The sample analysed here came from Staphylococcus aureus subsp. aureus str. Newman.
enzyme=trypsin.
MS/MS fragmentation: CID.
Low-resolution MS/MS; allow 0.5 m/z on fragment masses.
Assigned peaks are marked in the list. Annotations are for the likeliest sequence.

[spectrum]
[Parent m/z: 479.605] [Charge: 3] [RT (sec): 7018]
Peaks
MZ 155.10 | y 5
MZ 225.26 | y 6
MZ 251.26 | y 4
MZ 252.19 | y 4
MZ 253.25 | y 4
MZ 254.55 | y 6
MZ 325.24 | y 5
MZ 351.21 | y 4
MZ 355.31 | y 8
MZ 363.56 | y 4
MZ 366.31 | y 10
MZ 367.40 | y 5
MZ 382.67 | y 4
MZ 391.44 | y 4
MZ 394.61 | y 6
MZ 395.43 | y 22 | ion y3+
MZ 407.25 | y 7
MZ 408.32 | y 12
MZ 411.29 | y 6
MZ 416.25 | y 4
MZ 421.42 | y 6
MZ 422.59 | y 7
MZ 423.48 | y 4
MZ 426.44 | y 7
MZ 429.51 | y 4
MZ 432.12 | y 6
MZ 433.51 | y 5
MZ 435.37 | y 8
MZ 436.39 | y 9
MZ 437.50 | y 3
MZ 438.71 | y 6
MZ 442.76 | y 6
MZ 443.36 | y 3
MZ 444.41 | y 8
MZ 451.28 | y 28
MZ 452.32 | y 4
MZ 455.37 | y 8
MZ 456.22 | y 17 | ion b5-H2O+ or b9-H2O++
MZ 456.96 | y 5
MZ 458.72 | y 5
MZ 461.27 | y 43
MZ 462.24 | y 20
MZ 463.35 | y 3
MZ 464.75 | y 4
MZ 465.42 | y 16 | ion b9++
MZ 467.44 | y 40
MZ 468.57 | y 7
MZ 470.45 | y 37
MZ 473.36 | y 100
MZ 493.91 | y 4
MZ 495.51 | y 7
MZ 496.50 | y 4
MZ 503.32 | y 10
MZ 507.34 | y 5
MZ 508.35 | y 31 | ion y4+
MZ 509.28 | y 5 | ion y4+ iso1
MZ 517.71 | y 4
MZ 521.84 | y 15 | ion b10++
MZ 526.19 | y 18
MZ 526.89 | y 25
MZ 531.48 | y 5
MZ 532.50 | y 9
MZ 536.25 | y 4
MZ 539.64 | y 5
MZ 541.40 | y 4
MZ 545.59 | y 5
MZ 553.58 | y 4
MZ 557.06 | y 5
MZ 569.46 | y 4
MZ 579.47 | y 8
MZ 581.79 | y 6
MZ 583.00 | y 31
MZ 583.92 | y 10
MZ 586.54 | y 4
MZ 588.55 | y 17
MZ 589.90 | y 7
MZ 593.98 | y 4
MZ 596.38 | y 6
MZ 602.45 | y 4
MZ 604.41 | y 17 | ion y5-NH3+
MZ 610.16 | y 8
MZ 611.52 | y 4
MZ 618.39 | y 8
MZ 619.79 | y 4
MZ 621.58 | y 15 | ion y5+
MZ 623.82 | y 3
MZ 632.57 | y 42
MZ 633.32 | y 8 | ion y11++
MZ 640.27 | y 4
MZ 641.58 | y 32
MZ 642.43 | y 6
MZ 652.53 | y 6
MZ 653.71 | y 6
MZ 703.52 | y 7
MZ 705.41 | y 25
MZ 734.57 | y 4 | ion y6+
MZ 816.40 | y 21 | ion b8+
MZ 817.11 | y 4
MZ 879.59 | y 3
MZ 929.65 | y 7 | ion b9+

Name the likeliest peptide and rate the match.
1. GDDSVTQLILPIR[Label:13C(6)15N(4)] (prob. 0.98)

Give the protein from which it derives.
Beta sliding clamp (dnaN, P0A024), residues 363 to 375; number of other genes with the same peptide: 1.

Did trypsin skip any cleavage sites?
No missed sites.